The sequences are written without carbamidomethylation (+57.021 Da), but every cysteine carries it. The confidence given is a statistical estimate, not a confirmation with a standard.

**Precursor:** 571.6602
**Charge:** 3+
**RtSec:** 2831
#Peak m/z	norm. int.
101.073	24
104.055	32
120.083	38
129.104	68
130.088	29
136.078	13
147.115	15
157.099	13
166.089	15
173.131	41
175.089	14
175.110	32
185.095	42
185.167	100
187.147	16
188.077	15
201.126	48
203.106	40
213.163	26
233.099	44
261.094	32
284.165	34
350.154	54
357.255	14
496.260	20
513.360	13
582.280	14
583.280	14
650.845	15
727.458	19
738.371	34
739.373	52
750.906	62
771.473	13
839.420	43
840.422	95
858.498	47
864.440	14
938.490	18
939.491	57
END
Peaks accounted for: 185.167 is a(2); 129.104 is y(1)-H2O; 750.906 is y(13)++; 739.373 is b(7)-NH3; 858.498 is y(7); 104.055 is M immonium; 130.088 is y(1)-NH3; 213.163 is b(2); 727.458 is y(6); 147.115 is y(1); 650.845 is y(11)++; 357.255 is y(3); 513.360 is y(4)
Rank 1: VISLDNNVMVDRPLK
Confidence: secure
PTMs: none
Mass error: +17.3 ppm
Share of listed intensity explained: 37%
Bond coverage: 7 of 14
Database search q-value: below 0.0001
Stretches of unproven order: V1-I2, S3-L4, D5-V8, V10-D11, P13-L14

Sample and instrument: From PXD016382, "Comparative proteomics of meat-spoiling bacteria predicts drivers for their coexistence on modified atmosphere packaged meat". Experimental condition: material: bacterial cells; medium: meat simulation medium; time: exponential growth phase. The protease used was trypsin. Recorded with HCD fragmentation (instrument: Q Exactive HF-X).